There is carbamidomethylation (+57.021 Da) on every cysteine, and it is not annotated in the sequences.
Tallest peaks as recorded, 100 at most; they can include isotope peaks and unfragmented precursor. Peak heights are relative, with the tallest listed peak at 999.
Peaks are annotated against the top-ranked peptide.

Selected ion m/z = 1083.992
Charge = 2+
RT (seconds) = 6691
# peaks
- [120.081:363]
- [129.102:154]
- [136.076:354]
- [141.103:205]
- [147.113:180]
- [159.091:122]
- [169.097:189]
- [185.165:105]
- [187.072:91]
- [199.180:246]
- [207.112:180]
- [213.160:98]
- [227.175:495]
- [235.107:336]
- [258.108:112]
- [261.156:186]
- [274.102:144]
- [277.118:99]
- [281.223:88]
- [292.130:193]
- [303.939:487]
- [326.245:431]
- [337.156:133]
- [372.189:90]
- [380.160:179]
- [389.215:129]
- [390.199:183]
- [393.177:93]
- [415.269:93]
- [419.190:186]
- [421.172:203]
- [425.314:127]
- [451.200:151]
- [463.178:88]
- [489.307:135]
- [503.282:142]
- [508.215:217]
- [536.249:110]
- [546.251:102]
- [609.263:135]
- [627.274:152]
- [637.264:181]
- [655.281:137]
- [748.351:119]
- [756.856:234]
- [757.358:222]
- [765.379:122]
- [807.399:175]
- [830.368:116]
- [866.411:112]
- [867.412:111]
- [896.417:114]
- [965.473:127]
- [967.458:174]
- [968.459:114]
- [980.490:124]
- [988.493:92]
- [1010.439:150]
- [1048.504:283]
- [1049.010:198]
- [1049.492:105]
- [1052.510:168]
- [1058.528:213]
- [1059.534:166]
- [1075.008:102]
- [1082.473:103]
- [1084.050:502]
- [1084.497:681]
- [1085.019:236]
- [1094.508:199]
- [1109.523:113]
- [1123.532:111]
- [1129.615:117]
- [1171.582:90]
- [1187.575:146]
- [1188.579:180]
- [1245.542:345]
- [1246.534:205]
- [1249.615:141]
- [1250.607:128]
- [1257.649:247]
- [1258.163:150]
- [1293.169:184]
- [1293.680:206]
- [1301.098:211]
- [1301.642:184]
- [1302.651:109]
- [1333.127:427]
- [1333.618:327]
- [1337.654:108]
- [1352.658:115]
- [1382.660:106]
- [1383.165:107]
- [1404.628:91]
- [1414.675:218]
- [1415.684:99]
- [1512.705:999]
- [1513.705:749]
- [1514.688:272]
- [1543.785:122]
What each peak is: 147.11 is y1 | 261.16 is y2 | 390.20 is y3 | 503.28 is y4 | 765.38 is y6 | 896.42 is y7 | 967.46 is y8 | 1245.54 is y10 | 1512.71 is y13 | 756.86 is y13^2 | 235.11 is b2 | 292.13 is b3 | 421.17 is b4 | 129.10 is y1-H2O | 372.19 is y3-H2O | 748.35 is y6-NH3 | 637.26 is b6-H2O | 207.11 is a2 | 393.18 is a4 | 258.11 is int(AGE) | 274.10 is int(GES) | 120.08 is Imm-F | 136.08 is Imm-Y | 757.36 is y13^2 iso1 | 968.46 is y8 iso1 | 1246.53 is y10 iso1 | 1513.71 is y13 iso1
Putative peptide: YAGESFPGIYDAMFDIENK (confident)
PTMs: none | Theoretical neutral mass: 2165.9616 Da | Intensity explained: 33% | Protein's organism: Mus musculus | Measured neutral mass: 2165.969 Da | Residues the ladder does not order: Y1-A2, S5-F6, P7-I9, Y10-D11, F14-D15
Likely co-fragmented peptide: LLVVYPWTQRYFDSFGDLSSASAIM[Oxidation]GNAK, 3+, precursor 1084.87. Ions: 227.18 is b2 | 326.25 is b3 | 389.22 is y4 | 425.31 is b4 | 536.25 is y5 | 807.40 is y8 | 965.47 is y10 | 1052.51 is y11

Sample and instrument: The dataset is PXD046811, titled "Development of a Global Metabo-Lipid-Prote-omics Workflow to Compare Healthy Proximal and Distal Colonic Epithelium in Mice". The sample analysed here came from Mus musculus. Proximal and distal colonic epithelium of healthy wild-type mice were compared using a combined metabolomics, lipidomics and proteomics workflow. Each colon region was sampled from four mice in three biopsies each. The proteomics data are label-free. Sample details: genotype: wild type; health: healthy. Proteolysis: trypsin. Data were collected with HCD fragmentation on Q Exactive HF-X.